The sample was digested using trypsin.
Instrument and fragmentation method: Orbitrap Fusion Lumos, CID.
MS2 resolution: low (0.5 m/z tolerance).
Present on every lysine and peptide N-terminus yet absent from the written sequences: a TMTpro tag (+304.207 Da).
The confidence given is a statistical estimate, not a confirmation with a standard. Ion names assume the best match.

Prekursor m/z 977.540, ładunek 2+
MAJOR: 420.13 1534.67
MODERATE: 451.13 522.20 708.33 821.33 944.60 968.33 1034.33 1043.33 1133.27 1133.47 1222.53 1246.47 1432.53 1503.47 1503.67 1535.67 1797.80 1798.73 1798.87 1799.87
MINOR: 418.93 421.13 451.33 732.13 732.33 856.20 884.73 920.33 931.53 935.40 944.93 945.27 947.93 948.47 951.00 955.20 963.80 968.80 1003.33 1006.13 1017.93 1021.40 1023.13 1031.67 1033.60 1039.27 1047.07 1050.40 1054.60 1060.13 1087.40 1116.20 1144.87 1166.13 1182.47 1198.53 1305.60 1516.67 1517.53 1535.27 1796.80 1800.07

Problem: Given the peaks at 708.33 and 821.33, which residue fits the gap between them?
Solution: The residue matching the gap of 113.00 is leucine or isoleucine (L/I), residue mass 113.08.

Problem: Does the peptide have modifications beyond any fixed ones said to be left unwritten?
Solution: Negative.

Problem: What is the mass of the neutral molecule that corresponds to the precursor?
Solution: 1953.065 Da; that is (m/z − 1.00728) times 2.

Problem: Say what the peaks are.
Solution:
| m/z | ion |
|---|---|
| 451.13 | y1 |
| 522.20 | y2 |
| 708.33 | y4 |
| 821.33 | y5 |
| 1222.53 | y9 |
| 1534.67 | y12 |
| 420.13 | b1 |
| 732.33 | b4 |
| 1034.33 | b7 |
| 1133.27 | b8 |
| 1246.47 | b9 |
| 1432.53 | b11 |
| 1503.67 | b12 |
| 1516.67 | y12-H2O |
| 968.33 | parent-H2O²⁺ |
| 421.13 | b1 M+1 |

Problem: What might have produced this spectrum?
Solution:
* DPSQSTNVLGEAK (99%)

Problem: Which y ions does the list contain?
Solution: y1, y2, y4, y5, y9 and y12.

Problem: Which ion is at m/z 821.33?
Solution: The ion observed at m/z 821.33 is y5. It represents the last 5 residues (LGEAK), charge 1+.

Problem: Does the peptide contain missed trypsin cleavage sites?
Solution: Missed cleavages: none.